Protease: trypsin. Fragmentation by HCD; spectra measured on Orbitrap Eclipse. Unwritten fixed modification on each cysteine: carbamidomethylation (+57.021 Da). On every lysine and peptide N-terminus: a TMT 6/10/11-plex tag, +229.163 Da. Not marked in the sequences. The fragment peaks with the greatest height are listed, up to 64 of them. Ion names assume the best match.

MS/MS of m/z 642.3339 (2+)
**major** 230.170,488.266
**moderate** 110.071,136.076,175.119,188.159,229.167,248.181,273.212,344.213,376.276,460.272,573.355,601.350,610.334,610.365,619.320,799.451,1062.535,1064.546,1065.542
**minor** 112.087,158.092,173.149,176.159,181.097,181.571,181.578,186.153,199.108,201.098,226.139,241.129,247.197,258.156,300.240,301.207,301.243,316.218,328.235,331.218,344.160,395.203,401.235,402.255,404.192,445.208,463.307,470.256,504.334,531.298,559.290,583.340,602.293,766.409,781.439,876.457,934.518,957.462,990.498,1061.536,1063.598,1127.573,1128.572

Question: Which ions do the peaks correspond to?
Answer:
imm R-NH3	112.087
imm Y	136.076
y1-NH3	158.092
y1	175.119
cleaved tag	230.170
y2-CH4SO	258.156
a1	316.218
b1	344.213
b2	401.235
a3	460.272
b3-H2O	470.256
b3	488.266
a4	573.355
b4-H2O	583.340
b4	601.350
p-CH4SO++	610.334
y5-CH4SO	619.320
b6-H2O	781.439
b6	799.451
y8-CH4SO	876.457

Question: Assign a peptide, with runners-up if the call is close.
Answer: NGSIPTYM[Oxidation]R
Reliability: 0.99

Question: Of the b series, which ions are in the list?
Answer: b1, b2, b3, b4 and b6.